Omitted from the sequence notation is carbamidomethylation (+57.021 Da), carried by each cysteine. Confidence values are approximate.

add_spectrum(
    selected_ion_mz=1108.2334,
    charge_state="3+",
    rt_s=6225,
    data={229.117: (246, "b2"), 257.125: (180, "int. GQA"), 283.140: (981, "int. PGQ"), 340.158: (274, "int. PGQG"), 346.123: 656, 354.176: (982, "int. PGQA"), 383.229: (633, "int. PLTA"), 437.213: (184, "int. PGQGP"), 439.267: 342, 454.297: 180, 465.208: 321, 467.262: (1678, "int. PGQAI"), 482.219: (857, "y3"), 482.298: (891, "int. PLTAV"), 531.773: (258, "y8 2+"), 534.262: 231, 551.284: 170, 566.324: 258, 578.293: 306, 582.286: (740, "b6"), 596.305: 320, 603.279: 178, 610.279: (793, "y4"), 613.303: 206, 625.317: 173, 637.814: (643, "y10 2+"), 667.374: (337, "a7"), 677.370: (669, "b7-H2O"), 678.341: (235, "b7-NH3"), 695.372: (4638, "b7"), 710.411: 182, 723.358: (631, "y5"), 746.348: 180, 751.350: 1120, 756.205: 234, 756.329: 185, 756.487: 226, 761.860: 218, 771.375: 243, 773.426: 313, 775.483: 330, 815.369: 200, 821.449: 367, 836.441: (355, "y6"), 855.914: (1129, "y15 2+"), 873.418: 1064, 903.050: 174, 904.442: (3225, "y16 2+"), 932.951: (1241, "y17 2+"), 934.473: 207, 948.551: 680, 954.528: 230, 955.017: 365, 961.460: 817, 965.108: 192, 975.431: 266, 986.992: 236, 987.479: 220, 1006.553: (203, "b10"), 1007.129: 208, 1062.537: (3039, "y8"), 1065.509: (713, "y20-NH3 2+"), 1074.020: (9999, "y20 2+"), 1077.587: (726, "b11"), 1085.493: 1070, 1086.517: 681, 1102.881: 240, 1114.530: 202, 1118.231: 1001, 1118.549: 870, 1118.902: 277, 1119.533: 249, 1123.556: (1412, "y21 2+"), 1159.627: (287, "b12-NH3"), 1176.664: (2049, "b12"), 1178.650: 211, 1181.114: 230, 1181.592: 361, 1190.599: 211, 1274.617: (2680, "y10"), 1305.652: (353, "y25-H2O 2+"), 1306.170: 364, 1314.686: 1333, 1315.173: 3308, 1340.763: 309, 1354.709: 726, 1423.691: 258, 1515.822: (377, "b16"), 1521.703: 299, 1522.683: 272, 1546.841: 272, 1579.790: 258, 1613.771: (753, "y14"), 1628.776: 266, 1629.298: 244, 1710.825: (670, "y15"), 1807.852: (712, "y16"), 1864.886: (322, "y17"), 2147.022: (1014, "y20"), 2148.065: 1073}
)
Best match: VEPGQAIPLTAVPGQGPPPGGQPDPELLQFCR (prob. 0.99)
Calculated mass: 3321.6816 Da | Precursor error: -1.0 ppm | Cleavages seen: 16 of 31 | Protein: Chondroitin sulfate proteoglycan 4 (CSPG4, Q6UVK1) | Location: 2278-2309 | Species: Homo sapiens | Order not fixed by the main ion series: V1-E2, P3-A6, P8-T10, P13-Q15, P19-Q22, P23-D24, P25-E26, F30-R32

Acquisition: The sample was sourced from Homo sapiens. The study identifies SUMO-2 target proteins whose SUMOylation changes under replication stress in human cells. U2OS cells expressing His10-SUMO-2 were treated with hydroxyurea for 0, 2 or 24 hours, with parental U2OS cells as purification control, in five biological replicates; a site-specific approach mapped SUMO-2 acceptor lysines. Sample details: strain: U2OS; treatment: hydroxyurea; time: 24 h; extract: His10-SUMO-2 conjugate purification (denaturing). The protein sample was treated with trypsin for digestion. Fragmentation = HCD.